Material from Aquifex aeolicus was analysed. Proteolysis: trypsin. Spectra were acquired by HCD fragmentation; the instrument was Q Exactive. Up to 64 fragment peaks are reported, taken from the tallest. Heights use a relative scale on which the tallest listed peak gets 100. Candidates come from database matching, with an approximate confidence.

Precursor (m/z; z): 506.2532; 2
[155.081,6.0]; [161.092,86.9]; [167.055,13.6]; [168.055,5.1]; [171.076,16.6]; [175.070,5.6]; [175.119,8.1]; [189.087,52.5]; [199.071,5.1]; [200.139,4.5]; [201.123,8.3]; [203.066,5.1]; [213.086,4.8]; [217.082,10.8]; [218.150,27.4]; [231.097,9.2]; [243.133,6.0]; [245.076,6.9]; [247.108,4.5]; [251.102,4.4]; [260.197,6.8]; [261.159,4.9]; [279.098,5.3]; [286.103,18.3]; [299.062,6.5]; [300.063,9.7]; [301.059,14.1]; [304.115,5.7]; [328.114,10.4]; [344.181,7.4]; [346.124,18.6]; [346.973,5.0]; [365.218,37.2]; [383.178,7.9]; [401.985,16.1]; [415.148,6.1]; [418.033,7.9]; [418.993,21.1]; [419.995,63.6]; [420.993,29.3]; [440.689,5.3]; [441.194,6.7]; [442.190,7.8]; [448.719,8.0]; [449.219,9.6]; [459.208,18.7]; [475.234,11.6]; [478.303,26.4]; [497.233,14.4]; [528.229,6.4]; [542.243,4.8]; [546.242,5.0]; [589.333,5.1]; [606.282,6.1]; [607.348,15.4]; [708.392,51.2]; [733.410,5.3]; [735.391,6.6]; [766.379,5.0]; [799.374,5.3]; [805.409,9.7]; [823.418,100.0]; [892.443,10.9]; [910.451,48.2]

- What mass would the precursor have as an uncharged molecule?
  First m/z − 1.00728, then × 2: 1010.492 Da.

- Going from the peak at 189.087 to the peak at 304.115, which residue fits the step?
  Taking the difference yields 115.028, in agreement with aspartate (D), residue mass 115.027.

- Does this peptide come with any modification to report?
  No, none to report.

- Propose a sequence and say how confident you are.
  TSDTELFAK
Estimated confidence: firm, 99%

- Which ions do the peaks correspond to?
  a2 161.092
b2-H2O 171.076
int(SD-CO) 175.070
b2 189.087
int(DT-H2O) 199.071
y2-H2O 200.139
y2-NH3 201.123
int(SD) 203.066
int(TE-H2O) 213.086
int(DT) 217.082
y2 218.150
int(TE) 231.097
int(EL) 243.133
int(LF) 261.159
b3-H2O 286.103
b3 304.115
int(DTE-H2O) 328.114
int(TEL) 344.181
int(DTE) 346.124
y3 365.218
int(DTEL) 459.208
y4 478.303
y5-H2O 589.333
y5 607.348
y6 708.392
y7-H2O 805.409
y7 823.418
y8-H2O 892.443
y8 910.451

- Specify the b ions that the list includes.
  b2 and b3.

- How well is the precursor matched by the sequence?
  m/z calculated: 506.2533. Resulting error: -0.2 ppm.

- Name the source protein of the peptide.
  Glutamate-1-semialdehyde 2,1-aminomutase (hemL, O66998), residues 371 to 379.

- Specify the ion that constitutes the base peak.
  It is y7 at m/z 823.418: the last 7 residues (DTELFAK), charge 1+.